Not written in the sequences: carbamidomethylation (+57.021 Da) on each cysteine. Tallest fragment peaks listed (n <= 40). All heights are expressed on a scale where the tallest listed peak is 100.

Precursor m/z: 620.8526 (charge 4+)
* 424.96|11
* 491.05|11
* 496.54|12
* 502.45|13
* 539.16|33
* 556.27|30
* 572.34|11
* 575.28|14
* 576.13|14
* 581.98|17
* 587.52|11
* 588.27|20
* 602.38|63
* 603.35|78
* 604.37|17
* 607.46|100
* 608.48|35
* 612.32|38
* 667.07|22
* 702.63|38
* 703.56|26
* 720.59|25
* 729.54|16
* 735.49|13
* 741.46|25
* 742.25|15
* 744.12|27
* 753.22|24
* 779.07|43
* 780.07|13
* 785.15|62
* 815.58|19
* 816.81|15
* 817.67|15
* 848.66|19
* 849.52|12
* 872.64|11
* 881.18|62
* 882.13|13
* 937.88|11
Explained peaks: 607.46 is y5, 720.59 is y6 +L, 848.66 is y7 +Q, 424.96 is y7(2+), 556.27 is y14(3+), 785.15 is y21(3+), 572.34 is b6, 815.58 is b8 +NE, 667.07 is b12(2+), 702.63 is b13(2+) +A, 753.22 is b14(2+) +T, 881.18 is b16(2+) +QQ, 937.88 is b17(2+) +L, 744.12 is b14-H2O(2+), 608.48 is y5 13C, 849.52 is y7 13C
Peptide: KGSLSVNEFKELATQQLPHLLK, firm
Intensity explained: 48%; Measured neutral mass: 2479.381 Da; Order taken from the database: G2-V6, N7-E8, F9-L12, P18-K22

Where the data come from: The sample was obtained from Equus caballus. Proteolytic enzyme: trypsin. Mass spectrometer: Orbitrap Fusion. Fragment masses are of low resolution, good to about 0.5 m/z.